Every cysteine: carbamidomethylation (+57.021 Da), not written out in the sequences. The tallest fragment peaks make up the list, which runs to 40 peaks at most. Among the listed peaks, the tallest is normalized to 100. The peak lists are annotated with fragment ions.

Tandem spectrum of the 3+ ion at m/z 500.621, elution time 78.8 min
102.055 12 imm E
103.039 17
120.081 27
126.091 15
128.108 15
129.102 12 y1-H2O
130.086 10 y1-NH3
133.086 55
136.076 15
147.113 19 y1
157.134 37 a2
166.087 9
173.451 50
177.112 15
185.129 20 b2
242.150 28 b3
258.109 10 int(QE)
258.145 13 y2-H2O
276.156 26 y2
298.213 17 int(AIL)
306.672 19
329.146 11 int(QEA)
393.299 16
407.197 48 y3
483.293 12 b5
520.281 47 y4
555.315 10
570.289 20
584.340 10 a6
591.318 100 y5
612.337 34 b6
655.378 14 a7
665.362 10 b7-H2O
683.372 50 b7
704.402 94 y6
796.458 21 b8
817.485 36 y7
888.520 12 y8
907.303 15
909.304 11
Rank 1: IAGLQEAILAIMEK
Conf.: firm, 99%
Formula: C67H118N16O20S
Theoretical neutral mass: 1498.8429 Da
Cleavages seen: 11 of 13
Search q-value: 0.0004
Residues the ladder does not order: I1-A2, L4-Q5

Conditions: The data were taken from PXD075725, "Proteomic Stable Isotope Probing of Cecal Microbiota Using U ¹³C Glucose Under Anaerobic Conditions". Experimental condition: organism: mouse cecal microbiota; treatment: 100% U-13C glucose labelling; medium: deoxygenated M9 medium with 0.3 g/L sodium thioglycolate; setting: anaerobic incubation. Protease: trypsin. Instrument used: Orbitrap Fusion Lumos. Fragmentation used: HCD.